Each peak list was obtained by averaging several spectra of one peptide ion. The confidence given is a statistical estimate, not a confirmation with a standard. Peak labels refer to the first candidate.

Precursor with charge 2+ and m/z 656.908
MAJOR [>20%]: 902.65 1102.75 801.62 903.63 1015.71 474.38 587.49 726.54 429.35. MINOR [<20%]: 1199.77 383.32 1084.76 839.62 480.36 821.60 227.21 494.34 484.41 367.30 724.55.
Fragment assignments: 474.38 y4, 587.49 y5, 801.62 y7, 902.65 y8, 1015.71 y9, 1102.75 y10, 1199.77 y11, 726.54 b7, 839.62 b8, 1084.76 y10-H2O, 494.34 b5-H2O, 821.60 b8-H2O, 383.32 a4, 484.41 a5, 903.63 y8 isotope
Peptide call: LPSLTTLILDVK (very high, 99%)
Formula: C61H109N13O18
Intensity explained: 91%
Bond coverage: 7 of 11
Residues the ladder does not order: T6-L7, L9-K12

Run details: Taxonomy: Zea mays. The spectra were recorded with HCD fragmentation. Expect fragment mass errors of up to 0.5 m/z.